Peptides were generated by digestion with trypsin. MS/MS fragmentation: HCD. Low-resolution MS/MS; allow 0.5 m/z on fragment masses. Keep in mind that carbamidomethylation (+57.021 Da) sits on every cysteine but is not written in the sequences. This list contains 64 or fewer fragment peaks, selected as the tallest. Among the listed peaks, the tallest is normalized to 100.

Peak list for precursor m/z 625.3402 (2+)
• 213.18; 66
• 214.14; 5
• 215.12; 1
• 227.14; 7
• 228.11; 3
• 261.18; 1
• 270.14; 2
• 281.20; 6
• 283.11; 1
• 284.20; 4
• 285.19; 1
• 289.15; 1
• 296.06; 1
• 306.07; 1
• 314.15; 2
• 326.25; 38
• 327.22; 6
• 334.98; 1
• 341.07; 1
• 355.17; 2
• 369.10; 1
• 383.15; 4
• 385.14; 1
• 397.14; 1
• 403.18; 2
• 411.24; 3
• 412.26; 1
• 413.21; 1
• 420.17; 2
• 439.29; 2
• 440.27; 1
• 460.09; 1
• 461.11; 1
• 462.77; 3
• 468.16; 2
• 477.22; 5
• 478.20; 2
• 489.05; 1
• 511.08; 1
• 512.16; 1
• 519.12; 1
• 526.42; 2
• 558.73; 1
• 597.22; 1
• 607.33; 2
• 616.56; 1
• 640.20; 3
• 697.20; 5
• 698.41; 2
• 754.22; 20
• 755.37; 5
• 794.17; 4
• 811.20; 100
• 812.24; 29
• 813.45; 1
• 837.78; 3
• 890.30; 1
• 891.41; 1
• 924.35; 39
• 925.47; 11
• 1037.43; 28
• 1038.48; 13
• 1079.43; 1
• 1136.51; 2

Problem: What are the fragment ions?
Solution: y4 at 477.22, y5 +Y at 640.20, y6 +G at 697.20, y7 +G at 754.22, y8 +G at 811.20, y9 +I at 924.35, y9^2 at 462.77, y10 +L at 1037.43, b2 +LV at 213.18, b3 +L at 326.25, y8-NH3 at 794.17, a4 at 411.24, a5 at 468.16, y8 M+1 at 812.24, y9 M+1 at 925.47, y10 M+1 at 1038.48

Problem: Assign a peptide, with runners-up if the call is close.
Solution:
* LVLIGGGYGNMR - 99%